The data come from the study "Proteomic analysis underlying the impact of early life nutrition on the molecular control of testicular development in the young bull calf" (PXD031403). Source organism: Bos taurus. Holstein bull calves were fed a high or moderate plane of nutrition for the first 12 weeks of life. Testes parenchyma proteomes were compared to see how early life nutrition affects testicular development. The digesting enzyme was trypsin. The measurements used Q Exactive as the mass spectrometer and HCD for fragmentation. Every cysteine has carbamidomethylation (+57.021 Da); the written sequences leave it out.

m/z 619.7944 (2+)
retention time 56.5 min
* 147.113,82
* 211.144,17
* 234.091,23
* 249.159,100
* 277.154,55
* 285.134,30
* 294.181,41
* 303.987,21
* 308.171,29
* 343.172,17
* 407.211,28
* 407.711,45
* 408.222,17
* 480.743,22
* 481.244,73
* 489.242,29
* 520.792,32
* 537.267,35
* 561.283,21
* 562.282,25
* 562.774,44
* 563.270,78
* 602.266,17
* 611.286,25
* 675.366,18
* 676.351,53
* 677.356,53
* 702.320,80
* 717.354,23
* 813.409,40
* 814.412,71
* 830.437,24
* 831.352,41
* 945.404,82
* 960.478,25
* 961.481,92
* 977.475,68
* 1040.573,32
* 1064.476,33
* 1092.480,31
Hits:
* GERFPDENFK | 99%
PTMs: none; Chemical formula: C55H79N15O18; Bond coverage: 5 of 9; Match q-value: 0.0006
Ion assignments:
147.11 → y1
294.18 → y2
408.22 → y3
537.27 → y4
343.17 → b3
702.32 → b6
945.40 → b8
1092.48 → b9
277.15 → y2-NH3
1064.48 → a9
611.29 → precursor-NH3++